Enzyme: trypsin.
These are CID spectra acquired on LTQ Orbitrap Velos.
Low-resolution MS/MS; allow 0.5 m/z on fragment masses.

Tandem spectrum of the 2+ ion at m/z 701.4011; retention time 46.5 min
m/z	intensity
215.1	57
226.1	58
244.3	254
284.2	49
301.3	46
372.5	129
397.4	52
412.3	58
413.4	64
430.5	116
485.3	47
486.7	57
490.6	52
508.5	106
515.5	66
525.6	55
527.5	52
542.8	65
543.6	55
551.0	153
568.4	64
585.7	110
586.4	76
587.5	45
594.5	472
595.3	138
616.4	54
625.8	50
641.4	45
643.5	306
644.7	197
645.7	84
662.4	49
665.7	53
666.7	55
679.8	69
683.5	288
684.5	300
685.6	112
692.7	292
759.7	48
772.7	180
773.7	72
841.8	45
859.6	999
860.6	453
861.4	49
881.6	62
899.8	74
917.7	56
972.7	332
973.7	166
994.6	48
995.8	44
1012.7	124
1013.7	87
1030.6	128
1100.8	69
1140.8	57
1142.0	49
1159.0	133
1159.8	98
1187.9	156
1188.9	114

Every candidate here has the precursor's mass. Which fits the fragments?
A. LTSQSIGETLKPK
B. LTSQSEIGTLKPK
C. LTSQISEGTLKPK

Candidate C. How many b and y ions does each candidate match? 17 for A, 18 for B and 21 for C.

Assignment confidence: 99%
Identified fragments: 215.1 -> b2; 244.3 -> y2; 284.2 -> b3-H2O; 372.5 -> y3; 412.3 -> b4-H2O; 413.4 -> b4-NH3; 430.5 -> b4; 485.3 -> y4; 515.5 -> a5; 525.6 -> b5-H2O; 551.0 -> y10^2; 585.7 -> y11-H2O^2; 594.5 -> y11^2; 643.5 -> y6; 692.7 -> parent-H2O^2; 759.7 -> b7; 772.7 -> y7; 773.7 -> y7+i; 841.8 -> y8-H2O; 859.6 -> y8; 860.6 -> y8+i; 917.7 -> b9; 972.7 -> y9; 973.7 -> y9+i; 1012.7 -> b10-H2O; 1030.6 -> b10; 1100.8 -> y10; 1140.8 -> b11-H2O; 1159.0 -> b11; 1187.9 -> y11; 1188.9 -> y11+i